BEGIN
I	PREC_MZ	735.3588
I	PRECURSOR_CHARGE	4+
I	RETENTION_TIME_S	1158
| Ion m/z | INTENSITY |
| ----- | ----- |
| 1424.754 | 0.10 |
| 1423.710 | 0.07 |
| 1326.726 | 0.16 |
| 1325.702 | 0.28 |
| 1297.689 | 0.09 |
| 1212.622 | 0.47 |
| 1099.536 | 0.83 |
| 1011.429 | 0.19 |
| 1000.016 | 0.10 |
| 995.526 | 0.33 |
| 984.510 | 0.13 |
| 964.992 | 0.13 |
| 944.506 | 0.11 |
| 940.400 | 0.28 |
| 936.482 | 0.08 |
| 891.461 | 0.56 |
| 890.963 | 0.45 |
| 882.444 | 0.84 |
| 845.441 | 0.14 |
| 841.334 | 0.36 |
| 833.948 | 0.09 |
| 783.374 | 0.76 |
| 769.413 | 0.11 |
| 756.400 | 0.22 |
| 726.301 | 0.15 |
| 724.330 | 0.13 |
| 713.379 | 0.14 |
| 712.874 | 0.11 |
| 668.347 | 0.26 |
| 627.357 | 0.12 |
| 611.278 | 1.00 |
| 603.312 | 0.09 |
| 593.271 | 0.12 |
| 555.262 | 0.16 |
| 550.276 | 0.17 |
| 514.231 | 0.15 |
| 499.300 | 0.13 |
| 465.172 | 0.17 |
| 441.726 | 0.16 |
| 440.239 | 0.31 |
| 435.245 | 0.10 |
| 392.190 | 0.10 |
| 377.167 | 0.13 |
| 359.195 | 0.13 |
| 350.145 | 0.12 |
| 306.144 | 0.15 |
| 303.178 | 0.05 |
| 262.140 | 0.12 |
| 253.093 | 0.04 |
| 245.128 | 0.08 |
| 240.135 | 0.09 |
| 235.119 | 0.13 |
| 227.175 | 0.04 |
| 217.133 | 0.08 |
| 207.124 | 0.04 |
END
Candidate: KETPFLEVITHELQDFAVDDPHDDK - almost certain
Formula: C131H196N32O45
Bond coverage: 15 of 24
From protein: Ribosome quality control complex subunit NEMF (NEMF, O60524)
Residues: 941-965
Residues the ladder does not order: K1-T3, P4-F5, L6-E7, I9-E12, Q14-D15, D24-K25
Identified fragments: 262.14: y2 +DK, 377.17: y3 +D, 514.23: y4 +H, 611.28: y5 +P, 306.14: y5^2, 726.30: y6 +D, 841.33: y7 +D, 940.40: y8 +V, 1011.43: y9 +A, 359.20: b3 +KET, 603.31: b5 +PF, 845.44: b7 +LE, 944.51: b8 +V, 1424.75: b12, 712.87: b12^2, 769.41: b13^2 +L, 890.96: b15^2 +QD, 1000.02: b17^2 +FA, 593.27: y5-H2O, 240.14: b2-H2O, 882.44: b15-NH3^2, 207.12: internal PH-CO, 217.13: internal PF-CO, 235.12: internal PH, 245.13: internal PF, 253.09: internal HD, 350.15: internal DPH, 465.17: internal DDPH, 713.38: b12^2 iso1, 891.46: b15^2 iso1

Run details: Taxon: Homo sapiens. Recorded for this sample: strain: SW1353; material: isolated ribosomes (cytoplasmic fraction); treatment: TGF-beta3; dose: 10 ng/ml; time: 3 days; medium: DMEM high glucose with 10% fetal calf serum; extract: sucrose cushion ribosome pellet. Digestion enzyme: trypsin. These spectra were measured on Q Exactive HF.